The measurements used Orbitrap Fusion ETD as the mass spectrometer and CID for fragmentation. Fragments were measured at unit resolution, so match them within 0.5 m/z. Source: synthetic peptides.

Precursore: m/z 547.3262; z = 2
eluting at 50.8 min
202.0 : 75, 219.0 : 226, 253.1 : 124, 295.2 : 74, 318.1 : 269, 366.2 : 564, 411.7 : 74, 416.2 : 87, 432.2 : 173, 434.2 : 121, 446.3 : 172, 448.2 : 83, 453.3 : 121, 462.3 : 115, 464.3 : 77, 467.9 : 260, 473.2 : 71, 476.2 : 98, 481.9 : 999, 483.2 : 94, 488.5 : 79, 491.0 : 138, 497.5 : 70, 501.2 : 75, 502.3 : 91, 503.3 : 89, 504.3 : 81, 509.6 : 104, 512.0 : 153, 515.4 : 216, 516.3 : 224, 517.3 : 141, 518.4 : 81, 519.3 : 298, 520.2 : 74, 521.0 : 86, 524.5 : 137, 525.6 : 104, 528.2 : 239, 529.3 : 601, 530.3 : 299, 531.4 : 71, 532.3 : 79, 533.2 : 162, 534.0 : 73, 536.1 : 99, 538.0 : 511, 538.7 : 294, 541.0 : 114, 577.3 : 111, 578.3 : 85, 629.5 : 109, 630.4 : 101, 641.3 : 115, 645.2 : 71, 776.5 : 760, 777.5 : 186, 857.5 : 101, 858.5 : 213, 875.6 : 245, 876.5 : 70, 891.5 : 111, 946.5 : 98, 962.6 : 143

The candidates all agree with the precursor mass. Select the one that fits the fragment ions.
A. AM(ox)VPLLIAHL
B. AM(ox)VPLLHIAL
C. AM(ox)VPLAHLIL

Candidate B.

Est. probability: 0.99
Peak labels: b2-NH3 (202.0); b2 (219.0); b3 (318.1); y4 (453.3); b9^2 (481.9); y9^2 (512.0); b5 (528.2); p-H2O^2 (538.0); b6 (641.3); y7 (776.5); y7+i (777.5); y8 (875.6); y8+i (876.5); b8 (891.5); b9 (962.6)